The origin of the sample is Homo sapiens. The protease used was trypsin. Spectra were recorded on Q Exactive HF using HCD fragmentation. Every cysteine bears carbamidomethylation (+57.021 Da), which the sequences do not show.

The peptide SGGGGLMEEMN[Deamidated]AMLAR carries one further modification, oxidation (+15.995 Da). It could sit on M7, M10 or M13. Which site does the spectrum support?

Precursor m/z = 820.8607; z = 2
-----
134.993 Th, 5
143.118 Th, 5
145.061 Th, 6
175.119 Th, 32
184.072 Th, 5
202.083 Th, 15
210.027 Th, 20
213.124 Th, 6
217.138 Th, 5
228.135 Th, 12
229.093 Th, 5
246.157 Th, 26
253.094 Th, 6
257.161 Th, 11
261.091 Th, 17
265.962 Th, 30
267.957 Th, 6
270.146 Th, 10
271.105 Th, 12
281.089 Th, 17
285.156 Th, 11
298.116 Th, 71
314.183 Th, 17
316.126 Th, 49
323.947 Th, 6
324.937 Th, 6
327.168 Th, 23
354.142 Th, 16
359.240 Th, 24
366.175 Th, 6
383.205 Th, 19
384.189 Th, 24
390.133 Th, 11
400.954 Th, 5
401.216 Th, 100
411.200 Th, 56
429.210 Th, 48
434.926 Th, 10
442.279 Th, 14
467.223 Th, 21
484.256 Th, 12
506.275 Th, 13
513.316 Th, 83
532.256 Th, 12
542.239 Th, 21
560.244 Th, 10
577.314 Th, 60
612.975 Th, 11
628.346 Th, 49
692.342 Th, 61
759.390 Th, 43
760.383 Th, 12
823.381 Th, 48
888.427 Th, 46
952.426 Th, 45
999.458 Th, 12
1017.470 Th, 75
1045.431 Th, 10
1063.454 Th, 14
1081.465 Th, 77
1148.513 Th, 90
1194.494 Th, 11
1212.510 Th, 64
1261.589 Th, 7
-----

Ion evidence (y4 at 506.275, y5 at 577.314 and y6 at 692.342) fits M13, not M10. Agreement with y5 at 577.314, y6 at 692.342 and y9 at 1081.465 is found for M13 but not for M7. The site turns out to be M13: SGGGGLMEEMN[Deamidated]AM[Oxidation]LAR.

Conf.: 99%
Ions assigned: 175.119 y1, 246.157 y2, 359.240 y3, 506.275 y4, 577.314 y5, 692.342 y6, 823.381 y7, 952.426 y8, 1081.465 y9, 1212.510 y10, 145.061 b2, 202.083 b3, 316.126 b5, 429.210 b6, 442.279 y4-64, 513.316 y5-64, 628.346 y6-64, 888.427 y8-64, 1017.470 y9-64, 1063.454 y9-18, 1148.513 y10-64, 1194.494 y10-18, 1261.589 y11-64, 184.072 b3-18, 298.116 b5-18, 411.200 b6-18, 542.239 b7-18, 401.216 a6, 228.135 int GGL, 229.093 int GGGG, 261.091 int ME, 285.156 int GGGL, 390.133 int MEE